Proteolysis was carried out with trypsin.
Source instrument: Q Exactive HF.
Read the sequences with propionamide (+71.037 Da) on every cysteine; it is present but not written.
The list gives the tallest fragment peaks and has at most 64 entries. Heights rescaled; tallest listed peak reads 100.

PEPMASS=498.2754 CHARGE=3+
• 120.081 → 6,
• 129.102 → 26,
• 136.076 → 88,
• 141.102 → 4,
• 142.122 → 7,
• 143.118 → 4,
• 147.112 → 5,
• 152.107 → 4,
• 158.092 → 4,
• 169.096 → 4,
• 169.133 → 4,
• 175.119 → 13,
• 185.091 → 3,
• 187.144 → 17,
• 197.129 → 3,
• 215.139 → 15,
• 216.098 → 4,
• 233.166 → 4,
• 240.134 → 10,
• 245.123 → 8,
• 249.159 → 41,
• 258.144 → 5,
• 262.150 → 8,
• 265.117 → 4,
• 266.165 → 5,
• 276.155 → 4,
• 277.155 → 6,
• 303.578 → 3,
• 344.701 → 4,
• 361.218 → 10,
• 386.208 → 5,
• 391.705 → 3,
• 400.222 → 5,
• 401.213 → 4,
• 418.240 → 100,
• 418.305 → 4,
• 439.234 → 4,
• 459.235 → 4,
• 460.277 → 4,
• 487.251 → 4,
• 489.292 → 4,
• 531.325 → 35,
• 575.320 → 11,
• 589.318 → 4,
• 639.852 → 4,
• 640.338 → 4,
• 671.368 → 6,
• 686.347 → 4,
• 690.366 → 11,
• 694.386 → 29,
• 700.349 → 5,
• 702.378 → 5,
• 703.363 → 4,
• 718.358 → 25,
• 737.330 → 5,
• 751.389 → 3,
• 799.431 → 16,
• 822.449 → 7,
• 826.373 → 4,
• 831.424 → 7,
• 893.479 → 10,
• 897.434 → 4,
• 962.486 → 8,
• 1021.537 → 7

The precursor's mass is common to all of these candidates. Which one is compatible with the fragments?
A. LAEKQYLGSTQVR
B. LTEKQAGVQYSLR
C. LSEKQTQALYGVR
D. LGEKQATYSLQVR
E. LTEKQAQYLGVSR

Choice E, LTEKQAQYLGVSR.

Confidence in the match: 99%
Assignments: 136.076 imm Y, 158.092 y1-NH3, 175.119 y1, 187.144 a2, 197.129 b2-H2O, 215.139 b2, 240.134 EK-H2O internal, 245.123 y2-NH3, 249.159 YL-CO internal, 258.144 EK internal, 262.150 y2, 266.165 y5++, 277.155 YL internal, 361.218 y3, 391.705 b7-NH3++, 400.222 b7++, 401.213 y4-NH3, 418.240 y4, 487.251 TEKQ internal, 531.325 y5, 575.320 y10++, 639.852 y11++, 671.368 b6, 690.366 y12++, 694.386 y6, 799.431 b7, 822.449 y7, 893.479 y8, 962.486 b8, 1021.537 y9